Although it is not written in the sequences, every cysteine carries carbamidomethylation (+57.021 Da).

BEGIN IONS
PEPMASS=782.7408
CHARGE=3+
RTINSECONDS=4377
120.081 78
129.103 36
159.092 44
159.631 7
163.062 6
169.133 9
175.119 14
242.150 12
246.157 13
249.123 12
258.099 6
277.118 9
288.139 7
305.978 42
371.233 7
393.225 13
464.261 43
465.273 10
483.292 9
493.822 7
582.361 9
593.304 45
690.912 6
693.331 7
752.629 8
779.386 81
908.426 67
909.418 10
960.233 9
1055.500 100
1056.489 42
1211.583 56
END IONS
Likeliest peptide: [Acetyl]-AKQIVWNGPVGVFEWEAFAR
Certainty: toss-up, 60%
Also possible: AK[Acetyl]QIVWNGPVGVFEWEAFAR [long shot, 25%]
The fragments leave the site open.
Source protein: Phosphoglycerate kinase 1 (PGK1, P00558)
Position in protein: 331-350
Species: Homo sapiens
Observed mass: 2345.201 Da
Identified fragments for the first candidate: 175.12 -> y1 +R, 246.16 -> y2 +A, 393.23 -> y3 +F, 464.26 -> y4 +A, 593.30 -> y5 +E, 779.39 -> y6 +W, 908.43 -> y7 +E, 1055.50 -> y8 +F, 1211.58 -> y10 +GV, 242.15 -> b2 +[Acetyl]-AK, 483.29 -> b4 +QI, 582.36 -> b5 +V, 249.12 -> int(FE-CO), 277.12 -> int(FE), 120.08 -> Imm-F, 159.09 -> Imm-W

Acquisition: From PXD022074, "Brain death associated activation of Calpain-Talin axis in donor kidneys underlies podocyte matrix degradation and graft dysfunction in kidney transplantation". The analysed material came from Homo sapiens. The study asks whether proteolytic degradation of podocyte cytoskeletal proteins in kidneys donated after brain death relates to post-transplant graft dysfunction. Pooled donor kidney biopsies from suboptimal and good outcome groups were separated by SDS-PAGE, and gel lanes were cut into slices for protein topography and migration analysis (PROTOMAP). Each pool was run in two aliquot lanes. Recorded for this sample: run type: fraction series; material: kidney cortex biopsy, pooled; fraction: gel slice 15. Enzyme: trypsin. Instrument = Q Exactive HF.